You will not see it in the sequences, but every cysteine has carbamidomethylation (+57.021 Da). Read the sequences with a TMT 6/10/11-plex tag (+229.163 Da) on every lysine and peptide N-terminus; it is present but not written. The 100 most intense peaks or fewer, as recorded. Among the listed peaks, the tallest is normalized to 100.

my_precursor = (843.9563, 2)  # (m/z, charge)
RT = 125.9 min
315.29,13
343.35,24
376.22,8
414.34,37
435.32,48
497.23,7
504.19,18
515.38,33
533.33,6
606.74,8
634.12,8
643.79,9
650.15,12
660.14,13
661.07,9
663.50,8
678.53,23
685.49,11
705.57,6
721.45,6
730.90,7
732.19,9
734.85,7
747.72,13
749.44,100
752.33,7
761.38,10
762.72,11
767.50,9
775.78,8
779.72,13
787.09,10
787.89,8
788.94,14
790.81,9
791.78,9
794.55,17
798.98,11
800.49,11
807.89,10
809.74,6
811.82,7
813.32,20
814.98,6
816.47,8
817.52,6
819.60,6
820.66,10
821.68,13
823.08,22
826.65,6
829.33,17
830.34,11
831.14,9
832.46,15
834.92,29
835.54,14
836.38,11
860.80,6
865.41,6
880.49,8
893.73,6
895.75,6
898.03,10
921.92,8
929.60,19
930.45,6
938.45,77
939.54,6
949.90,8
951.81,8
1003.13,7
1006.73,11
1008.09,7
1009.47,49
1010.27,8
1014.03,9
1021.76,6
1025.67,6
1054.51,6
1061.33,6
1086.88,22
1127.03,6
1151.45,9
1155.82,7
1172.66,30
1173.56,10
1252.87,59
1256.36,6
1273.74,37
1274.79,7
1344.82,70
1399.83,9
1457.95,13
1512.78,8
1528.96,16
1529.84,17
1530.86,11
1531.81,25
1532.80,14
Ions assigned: 435.32 -> y3 +FLR | 938.45 -> y7 | 1009.47 -> y8 +A | 1172.66 -> y9 +Y | 1273.74 -> y10 +T | 1344.82 -> y11 +A | 343.35 -> b1 +L | 414.34 -> b2 +A | 515.38 -> b3 +T | 749.44 -> b5 +YA | 1252.87 -> b9 | 1399.83 -> b10 +F | 1512.78 -> b11 +L | 533.33 -> y4-NH3 | 315.29 -> a1 | 721.45 -> a5 | 678.53 -> b4 or y5 | 834.92 -> precursor-H2O++ | 939.54 -> y7 iso1 | 1173.56 -> y9 iso1 | 1274.79 -> y10 iso1
Top candidate: LATYAPYQDFLR, 0.99
Modifications: only the fixed ones
Chemical formula: C77[13C]4H120N17[15N]O21
Calculated monoisotopic mass: 1685.8980 Da
Bond coverage: 8 of 11
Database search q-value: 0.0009
Species: Paratrimastix pyriformis
Observed mass: 1685.898 Da
Termini: one end was not made by the enzyme
Residues whose order the peaks leave open: P6-D9

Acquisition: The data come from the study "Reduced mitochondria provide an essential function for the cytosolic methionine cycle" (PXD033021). Biological source: Paratrimastix pyriformis. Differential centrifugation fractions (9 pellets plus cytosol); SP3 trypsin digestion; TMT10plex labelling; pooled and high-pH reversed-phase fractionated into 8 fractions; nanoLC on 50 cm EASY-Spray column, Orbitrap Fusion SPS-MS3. Conditions of this sample: material: cells; tmt channels: differential centrifugation subcellular fractions (LOPIT). Digested with trypsin. Fragmentation: CID; instrument: Orbitrap Fusion. Fragment masses are of low resolution, good to about 0.5 m/z.